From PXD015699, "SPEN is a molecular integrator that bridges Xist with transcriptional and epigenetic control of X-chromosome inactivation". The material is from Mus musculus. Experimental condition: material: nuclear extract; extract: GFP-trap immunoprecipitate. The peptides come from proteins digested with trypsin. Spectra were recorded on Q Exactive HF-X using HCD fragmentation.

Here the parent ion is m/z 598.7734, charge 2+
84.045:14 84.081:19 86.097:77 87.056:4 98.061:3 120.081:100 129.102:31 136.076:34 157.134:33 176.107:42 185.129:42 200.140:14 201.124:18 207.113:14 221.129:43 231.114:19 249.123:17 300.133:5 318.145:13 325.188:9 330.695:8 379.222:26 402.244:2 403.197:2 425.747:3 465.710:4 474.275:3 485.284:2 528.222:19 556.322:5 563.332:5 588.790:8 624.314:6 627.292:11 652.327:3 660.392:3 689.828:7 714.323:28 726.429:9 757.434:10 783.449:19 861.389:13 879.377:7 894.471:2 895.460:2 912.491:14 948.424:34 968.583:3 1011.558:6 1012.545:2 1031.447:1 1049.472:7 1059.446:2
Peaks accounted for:
imm(F) 120.081
a2 221.129
imm(Y) 136.076
y8 948.424
y6 714.323
b2-H2O 231.114
y4 528.222
b2 249.123
b3-H2O 318.145
y7 861.389
y5 627.292
y9 1049.472
y8-H2O^2 465.710
Top candidate: FTSFSVYCSR (very high, 99%)
PTMs: none
Chemical formula: C54H77N13O16S
Calculated monoisotopic mass: 1195.5332 Da
Matched intensity: 41%
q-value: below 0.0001
Protein match: DNA (cytosine-5)-methyltransferase 1 (Dnmt1, P13864)
Position in protein: 413-422
Precursor neutral mass: 1195.532 Da
Looks chimeric with: ALVEGPLNNLR [z=2] - b2 185.129, y3 402.244, y6 726.429, y7 783.449, y8 912.491, y9 1011.558